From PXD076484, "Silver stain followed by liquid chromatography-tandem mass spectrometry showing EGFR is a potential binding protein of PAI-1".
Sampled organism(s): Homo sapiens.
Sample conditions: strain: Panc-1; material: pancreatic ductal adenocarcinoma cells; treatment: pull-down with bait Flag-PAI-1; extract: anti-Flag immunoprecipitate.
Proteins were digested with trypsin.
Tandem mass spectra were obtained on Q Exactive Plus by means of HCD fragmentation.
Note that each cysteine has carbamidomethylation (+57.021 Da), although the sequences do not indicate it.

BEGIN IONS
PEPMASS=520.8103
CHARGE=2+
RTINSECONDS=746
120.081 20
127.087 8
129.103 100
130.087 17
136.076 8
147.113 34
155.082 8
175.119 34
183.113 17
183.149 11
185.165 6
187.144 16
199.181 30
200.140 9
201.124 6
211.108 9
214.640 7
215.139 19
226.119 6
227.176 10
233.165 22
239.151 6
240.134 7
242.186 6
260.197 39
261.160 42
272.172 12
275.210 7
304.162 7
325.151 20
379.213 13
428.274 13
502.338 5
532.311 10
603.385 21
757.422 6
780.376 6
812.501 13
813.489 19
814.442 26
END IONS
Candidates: {"ILGPQGNTIK": "85%", "anything else": "15%"}
Mods: none; Formula: C46H81N13O14; Monoisotopic mass: 1039.6026 Da; Matched intensity: 43%; Order not fixed by the main ion series: P4-Q5, G6-T8
Fragment matches: 129.103 (y1-H2O), 130.087 (y1-NH3), 147.113 (y1), 199.181 (a2), 227.176 (b2), 242.186 (y2-H2O), 260.197 (y2), 379.213 (y7^2+), 532.311 (y5), 757.422 (y7), 814.442 (y8)